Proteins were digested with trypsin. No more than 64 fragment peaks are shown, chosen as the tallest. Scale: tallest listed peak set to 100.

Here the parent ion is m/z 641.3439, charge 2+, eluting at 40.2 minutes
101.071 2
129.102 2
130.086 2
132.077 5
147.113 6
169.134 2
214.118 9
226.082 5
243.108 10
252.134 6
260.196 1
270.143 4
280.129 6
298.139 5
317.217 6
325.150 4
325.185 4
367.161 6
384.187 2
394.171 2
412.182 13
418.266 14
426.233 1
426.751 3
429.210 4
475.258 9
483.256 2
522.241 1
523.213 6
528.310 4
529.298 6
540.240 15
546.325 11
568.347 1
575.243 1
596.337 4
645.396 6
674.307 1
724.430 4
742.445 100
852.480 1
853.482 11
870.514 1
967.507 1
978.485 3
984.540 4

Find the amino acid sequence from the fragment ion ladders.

For the precursor at m/z 641.3439 in charge state 2+, the neutral mass is 1280.673 Da.

The y ladder begins at 19.018 (water plus a proton) and is read from the C-terminus:
y1 147.113: +128.095 = K
y2 260.196: +113.083 = L/I
y3 317.217: +57.021 = G
y4 418.266: +101.049 = T
y5 546.325: +128.059 = Q
y6 645.396: +99.071 = V
y7 742.445: +97.049 = P
y9 984.540: +242.095 = tentatively N + Q, order unknown
Step from the final y ion to the whole peptide (MH+): 297.14 = a gap, left open

b ladder from the N-terminus, baseline proton = 1.007:
b? 298.139: +297.132 = a gap, left open
b? 412.182: +114.043 = N
b? 540.240: +128.058 = Q

Together the steps give {297.132}NQPVQTGLK, with each open stretch written as its mass. L stands for leucine or isoleucine, which have the same mass.

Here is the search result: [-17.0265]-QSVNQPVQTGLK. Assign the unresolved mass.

Gap 297.132 -> [-17.0265]-QSV (297.132)
Peptide mass: 1280.672 Da (calculated).

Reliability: 99%
Fragment ions:
* 147.113 = y1
* 260.196 = y2
* 317.217 = y3
* 418.266 = y4
* 546.325 = y5
* 645.396 = y6
* 742.445 = y7
* 984.540 = y9
* 298.139 = b3
* 412.182 = b4
* 540.240 = b5
* 129.102 = y1-H2O
* 130.086 = y1-NH3
* 528.310 = y5-H2O
* 529.298 = y5-NH3
* 724.430 = y7-H2O
* 853.482 = y8-NH3
* 426.751 = y8-H2O++
* 280.129 = b3-H2O
* 394.171 = b4-H2O
* 523.213 = b5-NH3
* 270.143 = a3
* 384.187 = a4
* 214.118 = int. VN
* 243.108 = int. NQ
* 325.185 = int. QPV
* 426.233 = int. PVQT
* 429.210 = int. SVNQ
* 483.256 = int. PVQTG
* 596.337 = int. PVQTGL
* 101.071 = imm(Q)